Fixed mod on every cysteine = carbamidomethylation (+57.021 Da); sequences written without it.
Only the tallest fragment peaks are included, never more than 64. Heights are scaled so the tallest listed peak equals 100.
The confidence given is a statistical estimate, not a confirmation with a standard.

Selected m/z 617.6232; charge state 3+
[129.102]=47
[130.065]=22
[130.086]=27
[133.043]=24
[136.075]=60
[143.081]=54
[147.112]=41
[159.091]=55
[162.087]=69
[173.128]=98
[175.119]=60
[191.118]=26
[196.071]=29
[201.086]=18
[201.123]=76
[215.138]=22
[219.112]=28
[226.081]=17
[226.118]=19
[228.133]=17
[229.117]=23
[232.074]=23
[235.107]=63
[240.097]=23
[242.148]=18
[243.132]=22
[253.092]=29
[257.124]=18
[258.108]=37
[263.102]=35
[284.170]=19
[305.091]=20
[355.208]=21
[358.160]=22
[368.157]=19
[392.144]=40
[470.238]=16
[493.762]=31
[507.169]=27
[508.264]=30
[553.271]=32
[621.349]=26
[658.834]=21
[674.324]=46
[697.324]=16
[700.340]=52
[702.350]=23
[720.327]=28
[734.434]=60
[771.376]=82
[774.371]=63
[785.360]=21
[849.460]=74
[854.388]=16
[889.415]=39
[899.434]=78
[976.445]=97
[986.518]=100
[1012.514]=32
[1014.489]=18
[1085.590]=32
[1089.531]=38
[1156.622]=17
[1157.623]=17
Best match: AADFEDLLSSQGFN[Deamidated]AHK
Match probability: 98%
Modifications: deamidation on N14; Error: -0.3 ppm; Matched intensity: 26%; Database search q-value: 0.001; Organism: Mus musculus; Neutral mass: 1849.848 Da; Residues the ladder does not order: F4-L7, S10-Q11, G12-F13
Assigned peaks: y1-H2O 129.102, y1-NH3 130.086, b2 143.081, y1 147.112, b3-H2O 240.097, b3 258.108, y2 284.170, y3 355.208, internal EDL 358.160, internal DFE 392.144, y4 470.238, internal DFED 507.169, y6 674.324, y7-NH3 785.360, y8 889.415, y9 976.445, y10 1089.531

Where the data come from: The sample material stems from Mus musculus. Sample details: genotype: wild type. Protease used: trypsin. Instrument: Q Exactive Plus; fragmentation: HCD.